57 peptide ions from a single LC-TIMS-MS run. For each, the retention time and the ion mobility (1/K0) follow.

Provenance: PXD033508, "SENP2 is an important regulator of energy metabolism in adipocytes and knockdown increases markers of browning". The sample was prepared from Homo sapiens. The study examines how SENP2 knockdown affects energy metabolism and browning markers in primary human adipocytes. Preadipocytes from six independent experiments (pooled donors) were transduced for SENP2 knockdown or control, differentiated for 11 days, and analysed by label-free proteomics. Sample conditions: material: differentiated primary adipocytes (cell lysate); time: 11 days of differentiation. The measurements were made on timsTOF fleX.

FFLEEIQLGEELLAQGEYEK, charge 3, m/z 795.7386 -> 1/K0 1.025, RT 80.3 min
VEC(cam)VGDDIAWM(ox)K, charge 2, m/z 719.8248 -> 1/K0 0.956, RT 28.6 min
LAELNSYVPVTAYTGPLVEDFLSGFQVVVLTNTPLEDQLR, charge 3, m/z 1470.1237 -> 1/K0 1.236, RT 81.8 min
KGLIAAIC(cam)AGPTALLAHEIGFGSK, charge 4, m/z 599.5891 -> 1/K0 0.857, RT 67.4 min
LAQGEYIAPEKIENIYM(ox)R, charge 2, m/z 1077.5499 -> 1/K0 1.208, RT 36.9 min
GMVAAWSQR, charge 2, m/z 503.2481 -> 1/K0 0.831, RT 21.1 min
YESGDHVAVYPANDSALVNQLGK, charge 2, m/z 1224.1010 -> 1/K0 1.259, RT 36.5 min
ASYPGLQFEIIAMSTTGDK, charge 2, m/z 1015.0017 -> 1/K0 1.142, RT 69.9 min
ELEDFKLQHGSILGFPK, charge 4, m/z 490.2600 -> 1/K0 0.834, RT 46.0 min
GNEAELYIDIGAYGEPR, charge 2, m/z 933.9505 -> 1/K0 1.212, RT 52.2 min
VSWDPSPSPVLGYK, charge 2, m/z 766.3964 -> 1/K0 1.005, RT 41.7 min
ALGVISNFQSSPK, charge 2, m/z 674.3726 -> 1/K0 1.005, RT 31.7 min
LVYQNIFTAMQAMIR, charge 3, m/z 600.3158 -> 1/K0 0.858, RT 80.4 min
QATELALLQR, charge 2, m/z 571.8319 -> 1/K0 0.865, RT 33.5 min
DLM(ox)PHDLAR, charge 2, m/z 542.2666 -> 1/K0 0.859, RT 7.3 min
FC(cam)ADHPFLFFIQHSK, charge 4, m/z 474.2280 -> 1/K0 0.753, RT 54.5 min
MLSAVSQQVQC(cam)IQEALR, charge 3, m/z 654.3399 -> 1/K0 0.869, RT 61.7 min
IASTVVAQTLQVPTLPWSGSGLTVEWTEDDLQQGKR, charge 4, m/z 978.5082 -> 1/K0 1.137, RT 77.7 min
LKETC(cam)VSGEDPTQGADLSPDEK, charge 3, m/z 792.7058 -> 1/K0 0.919, RT 14.0 min
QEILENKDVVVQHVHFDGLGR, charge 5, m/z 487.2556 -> 1/K0 0.831, RT 34.2 min
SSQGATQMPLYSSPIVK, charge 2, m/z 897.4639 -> 1/K0 1.066, RT 35.0 min
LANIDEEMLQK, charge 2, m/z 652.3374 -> 1/K0 0.941, RT 29.5 min
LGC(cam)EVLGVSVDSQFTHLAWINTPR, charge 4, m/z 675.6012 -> 1/K0 0.924, RT 69.5 min
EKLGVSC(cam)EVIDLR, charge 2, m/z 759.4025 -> 1/K0 1.015, RT 32.0 min
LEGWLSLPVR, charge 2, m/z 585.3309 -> 1/K0 0.869, RT 57.1 min
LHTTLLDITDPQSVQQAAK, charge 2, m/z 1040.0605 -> 1/K0 1.169, RT 39.1 min
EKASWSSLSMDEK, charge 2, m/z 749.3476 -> 1/K0 0.977, RT 21.9 min
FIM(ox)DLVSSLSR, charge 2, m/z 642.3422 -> 1/K0 0.922, RT 49.4 min
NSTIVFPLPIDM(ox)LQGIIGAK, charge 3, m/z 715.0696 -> 1/K0 0.897, RT 79.8 min
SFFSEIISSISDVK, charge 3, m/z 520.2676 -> 1/K0 0.796, RT 80.7 min
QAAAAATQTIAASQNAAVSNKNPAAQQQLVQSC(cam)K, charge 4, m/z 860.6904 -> 1/K0 1.062, RT 23.3 min
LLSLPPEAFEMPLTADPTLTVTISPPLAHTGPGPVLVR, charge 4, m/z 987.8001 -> 1/K0 1.146, RT 79.5 min
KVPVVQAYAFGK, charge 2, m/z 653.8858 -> 1/K0 0.934, RT 25.7 min
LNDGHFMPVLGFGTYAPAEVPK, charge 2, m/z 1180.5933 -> 1/K0 1.251, RT 58.1 min
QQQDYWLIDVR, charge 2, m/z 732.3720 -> 1/K0 1.016, RT 51.0 min
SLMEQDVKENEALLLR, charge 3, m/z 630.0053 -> 1/K0 0.885, RT 45.5 min
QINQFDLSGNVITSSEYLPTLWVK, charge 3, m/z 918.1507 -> 1/K0 1.076, RT 79.2 min
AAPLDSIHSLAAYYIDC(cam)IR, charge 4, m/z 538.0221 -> 1/K0 0.818, RT 78.8 min
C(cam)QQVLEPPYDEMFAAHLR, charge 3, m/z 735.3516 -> 1/K0 0.965, RT 52.0 min
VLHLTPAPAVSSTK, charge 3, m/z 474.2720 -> 1/K0 0.762, RT 16.1 min
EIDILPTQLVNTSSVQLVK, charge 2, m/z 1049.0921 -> 1/K0 1.196, RT 65.8 min
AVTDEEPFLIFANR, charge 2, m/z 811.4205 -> 1/K0 1.029, RT 64.3 min
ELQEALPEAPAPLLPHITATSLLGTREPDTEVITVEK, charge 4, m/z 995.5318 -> 1/K0 1.101, RT 64.9 min
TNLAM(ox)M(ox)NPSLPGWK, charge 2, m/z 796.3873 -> 1/K0 1.022, RT 33.8 min
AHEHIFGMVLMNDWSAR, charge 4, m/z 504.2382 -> 1/K0 0.816, RT 53.0 min
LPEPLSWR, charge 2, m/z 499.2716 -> 1/K0 0.806, RT 40.0 min
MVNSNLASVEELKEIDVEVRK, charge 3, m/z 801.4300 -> 1/K0 1.008, RT 43.5 min
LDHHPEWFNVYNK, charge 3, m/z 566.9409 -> 1/K0 0.811, RT 29.6 min
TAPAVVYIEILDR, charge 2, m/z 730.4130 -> 1/K0 0.976, RT 66.7 min
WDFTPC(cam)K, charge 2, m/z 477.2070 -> 1/K0 0.771, RT 28.8 min
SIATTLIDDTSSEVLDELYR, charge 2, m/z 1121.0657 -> 1/K0 1.207, RT 80.3 min
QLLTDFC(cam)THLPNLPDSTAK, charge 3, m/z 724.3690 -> 1/K0 0.868, RT 50.8 min
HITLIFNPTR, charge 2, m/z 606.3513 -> 1/K0 0.888, RT 33.9 min
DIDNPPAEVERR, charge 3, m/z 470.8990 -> 1/K0 0.784, RT 7.5 min
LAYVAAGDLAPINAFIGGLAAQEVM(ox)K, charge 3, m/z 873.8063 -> 1/K0 1.128, RT 80.0 min
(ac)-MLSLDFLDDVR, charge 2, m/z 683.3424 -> 1/K0 0.978, RT 81.1 min
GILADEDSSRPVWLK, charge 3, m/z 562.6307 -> 1/K0 0.839, RT 39.2 min